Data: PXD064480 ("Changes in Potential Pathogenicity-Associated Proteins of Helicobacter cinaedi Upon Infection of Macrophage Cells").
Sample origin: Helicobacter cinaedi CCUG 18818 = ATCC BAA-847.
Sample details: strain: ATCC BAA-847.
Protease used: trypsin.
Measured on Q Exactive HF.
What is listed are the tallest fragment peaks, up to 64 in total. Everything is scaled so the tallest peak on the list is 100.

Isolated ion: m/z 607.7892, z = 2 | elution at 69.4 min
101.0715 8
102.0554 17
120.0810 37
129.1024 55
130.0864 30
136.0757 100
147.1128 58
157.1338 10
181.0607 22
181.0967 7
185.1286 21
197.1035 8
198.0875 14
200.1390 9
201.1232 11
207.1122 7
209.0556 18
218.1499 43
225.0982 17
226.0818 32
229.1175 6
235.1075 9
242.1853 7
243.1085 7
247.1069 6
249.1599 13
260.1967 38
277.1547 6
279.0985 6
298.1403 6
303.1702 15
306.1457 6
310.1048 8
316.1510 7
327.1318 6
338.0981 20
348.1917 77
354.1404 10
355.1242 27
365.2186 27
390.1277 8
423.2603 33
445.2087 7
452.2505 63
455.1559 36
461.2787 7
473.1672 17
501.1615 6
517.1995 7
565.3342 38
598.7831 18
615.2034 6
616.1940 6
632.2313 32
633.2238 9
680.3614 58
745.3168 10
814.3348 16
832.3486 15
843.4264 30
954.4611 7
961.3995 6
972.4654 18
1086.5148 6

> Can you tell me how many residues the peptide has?
A total of 10 residues.

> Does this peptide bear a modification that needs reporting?
No, nothing to report.

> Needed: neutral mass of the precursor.
(m/z − 1.00728) × 2 = 1213.564 Da.

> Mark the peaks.
147.11 [y1 +K], 218.15 [y2 +A], 365.22 [y3 +F], 452.25 [y4 +S], 565.33 [y5 +I], 680.36 [y6 +D], 843.43 [y7 +Y], 972.47 [y8 +E], 1086.51 [y9 +N], 243.11 [b2 +QN], 129.10 [y1-18], 130.09 [y1-17], 200.14 [y2-18], 201.12 [y2-17], 348.19 [y3-17], 954.46 [y8-18], 225.10 [b2-18], 226.08 [b2-17], 354.14 [b3-18], 355.12 [b3-17], 517.20 [b4-18], 632.23 [b5-18], 745.32 [b6-18], 832.35 [b7-18], 101.07 [a1], 598.78 [precursor-18(2+)], 207.11 [int SF-28], 229.12 [int DI], 235.11 [int SF], 279.10 [int YD], 298.14 [int DIS-18], 306.15 [int SFA], 316.15 [int DIS], 102.06 [imm E], 120.08 [imm F], 136.08 [imm Y]

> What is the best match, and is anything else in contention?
{"QNEYDISFAK": "99%"}

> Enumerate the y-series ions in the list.
y1, y2, y3, y4, y5, y6, y7, y8 and y9.